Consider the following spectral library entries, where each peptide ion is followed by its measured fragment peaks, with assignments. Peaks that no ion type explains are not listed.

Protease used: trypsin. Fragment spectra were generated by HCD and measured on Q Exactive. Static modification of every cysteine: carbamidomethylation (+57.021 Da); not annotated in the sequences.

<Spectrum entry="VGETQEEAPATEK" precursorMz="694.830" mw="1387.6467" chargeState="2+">
<MZ>129.103 147.113 157.097 187.072 527.280 545.294 616.330 745.371 874.410 985.445 1002.478 1103.510</MZ>
<height>409 306 280 307 329 999 512 458 812 338 324 345</height>
<annotation>"a2" "y1" "b2" "GE internal" "y5-H2O" "y5" "y6" "y7" "y8" "y9-NH3" "y9" "y10"</annotation>
</Spectrum>
Est. probability: 0.99

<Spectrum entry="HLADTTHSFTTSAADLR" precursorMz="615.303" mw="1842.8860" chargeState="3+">
<MZ>110.072 120.081 175.119 189.086 201.123 217.082 223.155 229.118 251.151 288.203 388.689 423.199 432.204 603.290 621.296 632.330 639.309 733.383 788.377 834.437 835.398 853.919 981.497 1068.527</MZ>
<height>999 713 185 59 126 91 289 395 372 718 138 112 189 150 126 66 126 168 81 277 129 69 175 276</height>
<annotation>"imm H" "imm F" "y1" "TS internal" "DL-CO internal" "DT internal" "a2" "DL internal" "b2" "y2" "b7²⁺" "b8-H2O²⁺" "b8²⁺" "y11²⁺" "b6-H2O" "y6" "b6" "y7" "y15-H2O²⁺" "y8" "b16²⁺" "y16²⁺" "y9" "y10"</annotation>
</Spectrum>
Est. probability: 0.99

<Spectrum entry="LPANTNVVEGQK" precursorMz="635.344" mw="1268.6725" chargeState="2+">
<MZ>129.102 141.102 147.113 169.097 183.149 211.144 282.181 283.141 332.193 461.235 560.300 570.288 578.807 597.303 773.422 874.456 988.498 1059.537 1156.591</MZ>
<height>329 197 306 498 404 387 201 192 380 415 380 405 817 155 280 295 580 999 271</height>
<annotation>"y1-H2O" "PA-CO internal" "y1" "PA internal" "a2" "b2" "b3" "PAN internal" "y3" "y4" "y5" "y11-NH3²⁺" "y11²⁺" "PANTNV internal" "y7" "y8" "y9" "y10" "y11"</annotation>
</Spectrum>
Est. probability: 0.99